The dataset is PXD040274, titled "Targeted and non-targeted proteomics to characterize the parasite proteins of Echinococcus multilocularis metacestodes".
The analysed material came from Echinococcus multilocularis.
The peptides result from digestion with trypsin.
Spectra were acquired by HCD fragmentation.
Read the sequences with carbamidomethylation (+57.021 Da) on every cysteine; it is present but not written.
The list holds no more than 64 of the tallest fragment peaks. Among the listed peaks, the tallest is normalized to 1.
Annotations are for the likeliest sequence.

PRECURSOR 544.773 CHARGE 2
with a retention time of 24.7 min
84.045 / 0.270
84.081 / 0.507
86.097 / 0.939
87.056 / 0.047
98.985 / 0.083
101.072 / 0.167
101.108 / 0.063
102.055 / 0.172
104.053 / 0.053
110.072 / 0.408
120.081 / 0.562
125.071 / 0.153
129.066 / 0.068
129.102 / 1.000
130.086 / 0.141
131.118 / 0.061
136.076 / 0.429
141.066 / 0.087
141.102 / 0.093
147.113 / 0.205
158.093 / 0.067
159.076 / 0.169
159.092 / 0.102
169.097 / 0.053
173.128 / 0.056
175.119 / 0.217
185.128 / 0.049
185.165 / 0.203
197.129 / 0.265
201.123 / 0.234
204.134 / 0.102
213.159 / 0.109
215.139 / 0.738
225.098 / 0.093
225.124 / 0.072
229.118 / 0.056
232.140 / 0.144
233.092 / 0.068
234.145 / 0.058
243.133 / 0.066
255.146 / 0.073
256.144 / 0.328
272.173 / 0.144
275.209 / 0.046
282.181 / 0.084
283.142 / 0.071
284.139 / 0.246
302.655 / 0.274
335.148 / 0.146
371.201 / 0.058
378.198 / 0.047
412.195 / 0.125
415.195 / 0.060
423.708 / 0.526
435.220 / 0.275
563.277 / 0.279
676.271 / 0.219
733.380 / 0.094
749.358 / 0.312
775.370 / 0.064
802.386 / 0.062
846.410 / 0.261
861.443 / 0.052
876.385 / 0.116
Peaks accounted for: {"immonium E-H2O": 84.045, "immonium K-NH3": 84.081, "immonium L/I": 86.097, "immonium Q": 101.072, "immonium K": 101.108, "a1": 102.055, "y1-H2O": 129.102, "y1-NH3": 130.086, "y1": 147.113, "immonium W": 159.092, "y2": 204.134, "a2": 215.139, "b2-H2O": 225.124, "b2": 243.133, "y4": 378.198, "int. PWQ": 412.195, "y8-NH3 2+": 415.195, "y8 2+": 423.708, "y5": 435.220, "y6": 563.277, "y7": 749.358, "y8": 846.410}
Peptide candidates:
#1 ELPWQGSSGK (near certain, 99%)
Mods: none | Formula: C48H73N13O16 | Monoisotopic mass: 1087.5298 Da | Bond coverage: 7 of 9 | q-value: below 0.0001 | Source protein: Glutamate dehydrogenase (A0A068Y8H1) | Location: 54-63 | Neutral mass: 1087.531 Da | Order not shown by the fragments: E1-L2